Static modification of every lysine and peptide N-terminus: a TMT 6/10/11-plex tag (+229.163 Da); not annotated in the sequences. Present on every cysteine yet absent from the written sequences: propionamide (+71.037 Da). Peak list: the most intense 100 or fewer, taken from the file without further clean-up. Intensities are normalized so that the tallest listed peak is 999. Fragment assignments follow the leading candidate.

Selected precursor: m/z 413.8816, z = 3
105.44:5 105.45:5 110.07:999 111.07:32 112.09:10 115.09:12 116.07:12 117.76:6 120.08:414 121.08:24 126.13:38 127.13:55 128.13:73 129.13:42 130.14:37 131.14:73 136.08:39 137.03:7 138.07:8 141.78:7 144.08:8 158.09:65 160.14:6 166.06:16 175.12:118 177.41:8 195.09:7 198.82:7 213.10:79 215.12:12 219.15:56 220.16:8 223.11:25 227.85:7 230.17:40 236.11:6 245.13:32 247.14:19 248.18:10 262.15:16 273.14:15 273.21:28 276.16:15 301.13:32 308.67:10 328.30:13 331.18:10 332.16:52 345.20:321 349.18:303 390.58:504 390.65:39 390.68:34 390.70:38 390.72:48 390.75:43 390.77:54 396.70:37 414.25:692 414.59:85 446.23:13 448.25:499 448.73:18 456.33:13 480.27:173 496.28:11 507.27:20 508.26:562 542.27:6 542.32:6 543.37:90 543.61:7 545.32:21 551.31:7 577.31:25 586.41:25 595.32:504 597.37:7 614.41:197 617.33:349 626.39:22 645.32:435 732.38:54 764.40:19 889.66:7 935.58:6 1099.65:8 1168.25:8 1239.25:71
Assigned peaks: 110.07 Imm-H, 508.26 b2, 595.32 y5, 448.25 y4, 645.32 b3, 120.08 Imm-F, 617.33 a3, 345.20 b1, 349.18 y3, 480.27 a2, 175.12 y1, 128.13 reporter, 131.14 reporter, 158.09 y1-NH3, 219.15 internal FV-CO, 127.13 reporter, 732.38 y6, 332.16 y3-NH3, 129.13 reporter, 230.17 cleaved tag, 136.08 Imm-Y, 126.13 reporter, 130.14 reporter, 396.70 b4++, 301.13 internal YH, 111.07 Imm-H isotope, 245.13 y2-NH3, 577.31 y5-H2O, 121.08 Imm-F isotope, 247.14 internal FV, 262.15 y2, 273.14 internal YH-CO, 446.23 b5++, 112.09 Imm-R-NH3, 220.16 internal FV-CO isotope
Plausible peptides:
1) DYHFVSSR (0.99)
Mods: only the fixed ones; Formula: C53[13C]4H83N14[15N]O16; Monoisotopic mass: 1238.6247 Da; Precursor mass error: -1.4 ppm; Cleavages seen: 7 of 7; Protein match: Disks large homolog 4 (Dlg4, Q62108); Protein positions: 579-586; Taxon: Mus musculus; Precursor neutral mass: 1238.623 Da; Residues whose order the peaks leave open: none

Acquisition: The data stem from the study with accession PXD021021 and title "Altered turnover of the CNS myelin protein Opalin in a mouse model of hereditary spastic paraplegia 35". Sample: Mus musculus. The sample: material: brain myelin; mixed conditions: wild type and FA2H knockout at 6, 13 and 17 months. Proteins were digested with trypsin. Spectra were acquired on LTQ Orbitrap Velos. Charge deconvolution was applied to those fragments whose charge was readable.